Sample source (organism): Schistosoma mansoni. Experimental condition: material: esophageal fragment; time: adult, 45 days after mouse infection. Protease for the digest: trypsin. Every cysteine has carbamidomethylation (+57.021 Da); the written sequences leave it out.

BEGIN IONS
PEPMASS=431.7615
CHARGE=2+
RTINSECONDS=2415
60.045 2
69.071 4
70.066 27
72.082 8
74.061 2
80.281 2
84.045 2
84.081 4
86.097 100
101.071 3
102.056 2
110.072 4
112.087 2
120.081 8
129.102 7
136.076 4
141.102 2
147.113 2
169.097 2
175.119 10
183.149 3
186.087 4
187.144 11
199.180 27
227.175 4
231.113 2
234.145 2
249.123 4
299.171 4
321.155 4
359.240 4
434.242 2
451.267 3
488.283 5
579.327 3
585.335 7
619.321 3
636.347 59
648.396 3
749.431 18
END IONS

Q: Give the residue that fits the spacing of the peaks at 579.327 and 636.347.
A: The step is 57.020; glycine (G) has residue mass 57.021 and matches it.

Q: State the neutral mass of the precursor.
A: 861.508 Da, calculated as (m/z − 1.00728) × 2.

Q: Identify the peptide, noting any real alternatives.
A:
1. ILGQLYR (confidence 99%)

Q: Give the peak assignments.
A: imm. Q-NH3 (84.045); imm. L/I (86.097); imm. Q (101.071); imm. R-NH3 (112.087); imm. Y (136.076); y1 (175.119); int. GQ (186.087); a2 (199.180); b2 (227.175); int. LGQ (299.171); y2-NH3 (321.155); y3-NH3 (434.242); y3 (451.267); y4 (579.327); y5-NH3 (619.321); y5 (636.347); y6 (749.431)

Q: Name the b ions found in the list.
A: b2.

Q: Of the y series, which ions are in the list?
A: y1, y3, y4, y5 and y6.

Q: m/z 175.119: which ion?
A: At m/z 175.119 the ion is y1, which denotes the last residue (R), charge 1+.